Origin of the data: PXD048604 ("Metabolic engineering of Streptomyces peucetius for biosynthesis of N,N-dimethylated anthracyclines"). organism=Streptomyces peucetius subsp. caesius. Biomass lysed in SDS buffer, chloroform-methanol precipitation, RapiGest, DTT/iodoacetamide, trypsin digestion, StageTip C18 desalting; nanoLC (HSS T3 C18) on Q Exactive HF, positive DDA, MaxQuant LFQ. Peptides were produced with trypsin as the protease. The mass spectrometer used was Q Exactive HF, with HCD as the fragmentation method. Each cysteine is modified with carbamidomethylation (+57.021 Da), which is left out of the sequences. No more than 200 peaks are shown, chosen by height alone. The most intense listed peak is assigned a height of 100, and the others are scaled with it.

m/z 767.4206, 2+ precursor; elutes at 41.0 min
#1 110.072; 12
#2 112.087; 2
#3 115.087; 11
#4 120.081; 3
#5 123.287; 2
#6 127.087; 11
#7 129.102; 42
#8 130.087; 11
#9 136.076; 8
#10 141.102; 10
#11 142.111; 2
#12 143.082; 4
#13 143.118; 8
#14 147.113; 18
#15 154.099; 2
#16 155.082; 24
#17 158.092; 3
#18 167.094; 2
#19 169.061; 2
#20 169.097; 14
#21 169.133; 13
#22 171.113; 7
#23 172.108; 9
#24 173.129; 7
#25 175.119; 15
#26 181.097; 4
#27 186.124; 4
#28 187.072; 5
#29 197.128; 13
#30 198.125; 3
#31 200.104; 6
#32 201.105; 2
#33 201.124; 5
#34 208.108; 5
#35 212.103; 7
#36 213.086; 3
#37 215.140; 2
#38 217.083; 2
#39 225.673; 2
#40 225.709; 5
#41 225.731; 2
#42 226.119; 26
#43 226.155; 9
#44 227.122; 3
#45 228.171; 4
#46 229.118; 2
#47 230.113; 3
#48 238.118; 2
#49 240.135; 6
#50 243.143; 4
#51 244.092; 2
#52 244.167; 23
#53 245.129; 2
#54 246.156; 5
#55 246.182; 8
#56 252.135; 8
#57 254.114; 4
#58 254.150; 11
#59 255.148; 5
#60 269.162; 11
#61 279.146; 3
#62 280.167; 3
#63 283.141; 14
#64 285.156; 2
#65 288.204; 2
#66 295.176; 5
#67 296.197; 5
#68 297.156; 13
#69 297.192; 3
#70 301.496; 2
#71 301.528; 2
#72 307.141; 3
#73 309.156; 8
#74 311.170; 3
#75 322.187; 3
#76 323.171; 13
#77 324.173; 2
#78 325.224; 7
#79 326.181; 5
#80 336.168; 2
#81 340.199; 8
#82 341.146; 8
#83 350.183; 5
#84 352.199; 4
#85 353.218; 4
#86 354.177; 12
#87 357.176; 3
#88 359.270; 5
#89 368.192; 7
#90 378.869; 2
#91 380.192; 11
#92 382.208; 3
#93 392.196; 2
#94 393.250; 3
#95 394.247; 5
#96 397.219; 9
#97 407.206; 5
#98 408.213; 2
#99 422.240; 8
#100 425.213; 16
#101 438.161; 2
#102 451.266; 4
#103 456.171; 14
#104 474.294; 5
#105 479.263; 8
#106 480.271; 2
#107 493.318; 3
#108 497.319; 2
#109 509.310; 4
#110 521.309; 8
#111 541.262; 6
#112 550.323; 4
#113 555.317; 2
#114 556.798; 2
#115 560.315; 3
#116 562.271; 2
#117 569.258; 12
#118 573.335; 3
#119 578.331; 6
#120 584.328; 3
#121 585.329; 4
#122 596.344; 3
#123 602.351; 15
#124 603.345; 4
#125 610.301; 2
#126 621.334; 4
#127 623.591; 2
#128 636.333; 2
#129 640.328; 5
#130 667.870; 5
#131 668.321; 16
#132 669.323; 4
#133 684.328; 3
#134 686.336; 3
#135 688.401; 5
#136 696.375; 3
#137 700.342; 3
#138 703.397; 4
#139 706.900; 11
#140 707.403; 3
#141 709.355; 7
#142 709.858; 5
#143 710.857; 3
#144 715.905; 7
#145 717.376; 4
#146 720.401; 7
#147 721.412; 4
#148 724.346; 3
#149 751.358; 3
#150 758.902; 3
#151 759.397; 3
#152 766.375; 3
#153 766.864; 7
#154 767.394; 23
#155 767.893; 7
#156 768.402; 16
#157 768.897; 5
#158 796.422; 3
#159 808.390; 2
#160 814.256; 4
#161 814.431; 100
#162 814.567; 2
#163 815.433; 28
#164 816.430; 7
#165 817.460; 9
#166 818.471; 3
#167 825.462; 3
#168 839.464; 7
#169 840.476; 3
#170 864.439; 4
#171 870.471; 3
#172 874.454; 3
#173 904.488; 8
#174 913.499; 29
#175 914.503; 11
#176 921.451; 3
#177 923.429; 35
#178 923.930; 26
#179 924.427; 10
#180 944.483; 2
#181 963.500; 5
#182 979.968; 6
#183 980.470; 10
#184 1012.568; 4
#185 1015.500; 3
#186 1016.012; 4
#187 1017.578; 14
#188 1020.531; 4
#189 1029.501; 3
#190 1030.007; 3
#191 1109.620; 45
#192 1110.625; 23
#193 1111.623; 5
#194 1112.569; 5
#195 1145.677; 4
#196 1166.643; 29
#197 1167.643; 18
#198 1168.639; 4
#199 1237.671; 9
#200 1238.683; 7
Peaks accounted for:
147.11,y1 +K
246.18,y2 +V
359.27,y3 +L
474.29,y4 +D
602.35,y5 +Q
717.38,y6 +D
814.43,y7 +P
913.50,y8 +V
1012.57,y9 +V
1109.62,y10 +P
555.32,y10++
1166.64,y11 +G
1237.67,y12 +A
667.87,y13++ +P
696.38,y14++ +G
143.08,b2 +AA
200.10,b3 +G
297.16,b4 +P
368.19,b5 +A
425.21,b6 +G
621.33,b8 +PV
720.40,b9 +V
817.46,b10 +P
129.10,y1-H2O
130.09,y1-NH3
228.17,y2-H2O
585.33,y5-NH3
700.34,y6-NH3
796.42,y7-H2O
279.15,b4-H2O
350.18,b5-H2O
407.21,b6-H2O
115.09,a2
172.11,a3
269.16,a4
340.20,a5
397.22,a6
758.90,precursor-NH3++
226.12,int(AGP)
254.15,int(GPV)
283.14,int(GPAG)
296.20,int(PVV)
323.17,int(PAGP)
341.15,int(PDQ)
353.22,int(GPVV)
357.18,int(QDL)
393.25,int(PVVP)
422.24,int(PAGPV)
456.17,int(PDQD)
521.31,int(PAGPVV)
569.26,int(PDQDL)
636.33,int(PVVPDQ)
668.32,int(PDQDLV)
227.12,int(AGP) iso1
324.17,int(PAGP) iso1
669.32,int(PDQDLV) iso1
815.43,y7 iso1
816.43,y7 iso2
914.50,y8 iso1
1110.63,y10 iso1
1111.62,y10 iso2
1167.64,y11 iso1
1168.64,y11 iso2
1238.68,y12 iso1
Best candidate: AAGPAGPVVPDQDLVK (prob. 99%)
Elemental formula: C68H112N18O22 | Calculated mass: 1532.8199 Da | Share of listed intensity explained: 49% | Bond coverage: 14 of 15 | Observed mass: 1532.827 Da | Order taken from the database: none